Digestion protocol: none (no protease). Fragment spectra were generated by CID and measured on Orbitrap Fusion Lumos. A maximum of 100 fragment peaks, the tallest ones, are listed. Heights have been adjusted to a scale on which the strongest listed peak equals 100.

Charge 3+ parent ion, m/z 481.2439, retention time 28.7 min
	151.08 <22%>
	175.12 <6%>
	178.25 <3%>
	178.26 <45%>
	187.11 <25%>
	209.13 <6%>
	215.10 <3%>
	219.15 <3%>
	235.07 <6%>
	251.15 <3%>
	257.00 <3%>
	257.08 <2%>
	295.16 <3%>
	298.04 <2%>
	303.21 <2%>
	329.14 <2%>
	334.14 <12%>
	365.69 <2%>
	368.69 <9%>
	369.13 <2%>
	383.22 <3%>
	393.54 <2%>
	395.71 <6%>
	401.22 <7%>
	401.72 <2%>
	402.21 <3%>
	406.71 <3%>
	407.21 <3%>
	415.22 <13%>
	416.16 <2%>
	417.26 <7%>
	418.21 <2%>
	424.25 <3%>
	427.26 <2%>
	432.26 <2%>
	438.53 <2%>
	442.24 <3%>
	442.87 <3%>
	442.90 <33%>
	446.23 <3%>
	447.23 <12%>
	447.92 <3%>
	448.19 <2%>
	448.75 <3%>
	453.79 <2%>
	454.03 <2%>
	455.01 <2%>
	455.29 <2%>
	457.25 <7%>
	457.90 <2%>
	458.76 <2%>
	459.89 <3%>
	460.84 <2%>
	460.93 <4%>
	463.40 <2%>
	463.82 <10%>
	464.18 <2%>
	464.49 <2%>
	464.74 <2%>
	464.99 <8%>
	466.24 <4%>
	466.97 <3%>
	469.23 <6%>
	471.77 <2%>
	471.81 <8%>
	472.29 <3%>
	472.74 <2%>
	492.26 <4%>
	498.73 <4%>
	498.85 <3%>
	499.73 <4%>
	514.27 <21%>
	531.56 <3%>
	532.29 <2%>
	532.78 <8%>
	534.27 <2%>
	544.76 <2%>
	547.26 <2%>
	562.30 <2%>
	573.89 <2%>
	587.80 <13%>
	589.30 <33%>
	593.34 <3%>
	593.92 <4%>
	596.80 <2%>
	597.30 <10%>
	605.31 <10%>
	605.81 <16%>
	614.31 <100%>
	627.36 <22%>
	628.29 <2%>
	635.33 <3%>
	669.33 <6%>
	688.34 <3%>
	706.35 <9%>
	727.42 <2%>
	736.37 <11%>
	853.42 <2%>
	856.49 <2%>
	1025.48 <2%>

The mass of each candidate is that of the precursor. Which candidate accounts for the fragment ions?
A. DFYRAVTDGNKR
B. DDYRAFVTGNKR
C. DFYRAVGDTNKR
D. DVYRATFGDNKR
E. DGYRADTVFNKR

D (DVYRATFGDNKR). Count the b and y ions that match: 8 for A, 5 for B, 5 for C, 17 for D and 6 for E.

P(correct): 99%
Identified fragments: 614.31 y10^2+, 442.90 y11^3+, 589.30 y5, 187.11 a2, 514.27 y4-H2O, 605.81 y10-NH3^2+, 736.37 y6, 605.31 b5, 368.69 y6^2+, 706.35 b6, 532.78 y9^2+, 417.26 y3, 175.12 y1, 209.13 y3^2+, 492.26 int. YRAT, 215.10 b2, 688.34 b6-H2O, 295.16 y5^2+, 532.29 y4, 534.27 b4, 853.42 b7, 418.21 b7-H2O^2+, 1025.48 b9, 303.21 y2